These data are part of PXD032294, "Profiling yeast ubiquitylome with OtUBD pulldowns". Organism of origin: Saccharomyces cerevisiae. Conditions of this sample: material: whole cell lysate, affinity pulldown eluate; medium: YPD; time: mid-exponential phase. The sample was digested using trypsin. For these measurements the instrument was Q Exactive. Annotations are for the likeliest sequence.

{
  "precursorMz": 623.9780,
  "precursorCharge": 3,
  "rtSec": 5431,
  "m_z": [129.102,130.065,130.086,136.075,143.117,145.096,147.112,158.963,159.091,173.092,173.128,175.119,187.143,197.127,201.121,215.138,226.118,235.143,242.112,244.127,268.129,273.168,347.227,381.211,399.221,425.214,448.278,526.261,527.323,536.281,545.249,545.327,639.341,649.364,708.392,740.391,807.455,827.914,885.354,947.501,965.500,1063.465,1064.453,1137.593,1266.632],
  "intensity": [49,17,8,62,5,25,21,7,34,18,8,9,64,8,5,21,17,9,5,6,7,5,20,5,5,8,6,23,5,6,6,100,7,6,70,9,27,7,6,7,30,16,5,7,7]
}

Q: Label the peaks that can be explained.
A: 129.102 [y1-H2O]; 130.086 [y1-NH3]; 136.075 [immonium Y]; 145.096 [a2]; 147.112 [y1]; 159.091 [immonium W]; 173.092 [b2]; 173.128 [int SI-CO]; 201.121 [int SI]; 242.112 [b3-H2O]; 244.127 [int DK]; 273.168 [y5^2+]; 347.227 [y3]; 399.221 [int PTSI]; 448.278 [y4]; 527.323 [y5-H2O]; 545.327 [y5]; 708.392 [y6]; 807.455 [y7]; 1063.465 [b10]; 1137.593 [y10]; 1266.632 [y11]

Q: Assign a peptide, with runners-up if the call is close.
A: ATSTDKESGWVYPTSIK [secure]

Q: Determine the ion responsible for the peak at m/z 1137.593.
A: That peak, m/z 1137.593, is y10: the last 10 residues (SGWVYPTSIK), charge 1+.

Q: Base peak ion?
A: Identity of m/z 545.327: y5 - the last 5 residues (PTSIK), charge 1+.

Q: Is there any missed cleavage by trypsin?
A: The count is 1, after K6.